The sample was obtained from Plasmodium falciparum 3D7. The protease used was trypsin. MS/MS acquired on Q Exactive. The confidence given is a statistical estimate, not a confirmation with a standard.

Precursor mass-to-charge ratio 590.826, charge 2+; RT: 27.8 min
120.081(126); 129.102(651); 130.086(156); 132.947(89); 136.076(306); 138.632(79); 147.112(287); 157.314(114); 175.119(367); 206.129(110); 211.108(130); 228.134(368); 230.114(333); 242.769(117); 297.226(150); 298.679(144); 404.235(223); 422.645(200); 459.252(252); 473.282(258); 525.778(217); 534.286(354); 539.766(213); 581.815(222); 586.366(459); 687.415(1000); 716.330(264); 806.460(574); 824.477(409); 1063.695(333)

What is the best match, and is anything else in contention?
LNEHTINALR (confidence 0.99)

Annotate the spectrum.
y1 (175.119), y4 (473.282), y5 (586.366), y6 (687.415), y7 (824.477), y9^2 (534.286), b2 (228.134), y7-H2O (806.460), b2-NH3 (211.108), parent-H2O^2 (581.815)

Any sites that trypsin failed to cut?
Missed cleavages: none.

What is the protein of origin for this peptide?
Cytoadherence linked asexual protein 9 (PF3D7_0935800, Q8I2G2), residues 177 to 186.